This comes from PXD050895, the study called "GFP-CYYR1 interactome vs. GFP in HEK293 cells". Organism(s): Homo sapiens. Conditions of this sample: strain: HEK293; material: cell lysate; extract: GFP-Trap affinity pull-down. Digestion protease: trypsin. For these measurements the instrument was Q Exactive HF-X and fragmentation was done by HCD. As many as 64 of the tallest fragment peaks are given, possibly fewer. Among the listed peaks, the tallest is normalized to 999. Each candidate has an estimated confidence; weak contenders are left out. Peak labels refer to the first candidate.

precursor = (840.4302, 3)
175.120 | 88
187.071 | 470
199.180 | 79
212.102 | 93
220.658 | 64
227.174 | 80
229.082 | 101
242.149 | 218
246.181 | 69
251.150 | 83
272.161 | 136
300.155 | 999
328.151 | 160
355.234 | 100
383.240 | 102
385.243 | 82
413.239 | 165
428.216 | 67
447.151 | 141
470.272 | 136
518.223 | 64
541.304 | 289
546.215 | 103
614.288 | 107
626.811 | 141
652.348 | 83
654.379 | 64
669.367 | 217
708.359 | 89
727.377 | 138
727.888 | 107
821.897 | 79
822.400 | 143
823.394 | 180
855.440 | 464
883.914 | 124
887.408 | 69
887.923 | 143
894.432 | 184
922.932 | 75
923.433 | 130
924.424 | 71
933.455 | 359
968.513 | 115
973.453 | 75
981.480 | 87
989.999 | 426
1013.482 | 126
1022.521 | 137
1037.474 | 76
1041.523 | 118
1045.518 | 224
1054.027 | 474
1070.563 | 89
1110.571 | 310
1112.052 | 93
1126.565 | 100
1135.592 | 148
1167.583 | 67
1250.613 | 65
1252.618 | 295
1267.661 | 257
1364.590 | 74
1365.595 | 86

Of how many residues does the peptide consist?
Length: 21 residues.

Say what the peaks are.
y2 +VK (246.181); y3 +H (383.240); y4 +S (470.272); y6 +QA (669.367); y7 +W (855.440); y8 +W (1041.523); y10 +PN (1252.618); y10++ (626.811); y14++ (883.914); y15++ +V (933.455); y17++ +QI (1054.027); y18++ +L (1110.571); b2 +GE (187.071); b3 +I (300.155); b4 +L (413.239); b6 +QI (654.379); b11 (1267.661); b16++ (989.999); y17-NH3++ (1045.518); b16-NH3++ (981.480); a3 (272.161); a4 (385.243); int IL-CO (199.180); int PN (212.102); int IL (227.174); int LQ (242.149); int ILQ (355.234)

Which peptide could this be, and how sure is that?
1. GEILQIVNREDPNWWQASHVK (confident)

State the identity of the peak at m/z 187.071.
m/z 187.071, ion b2, the first 2 residues (GE), charge 1+.

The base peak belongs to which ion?
The signal at m/z 300.155 is annotated b3: the first 3 residues (GEI), charge 1+.

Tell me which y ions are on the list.
y2, y3, y4, y6, y7, y8, y10, y14, y15, y17 and y18.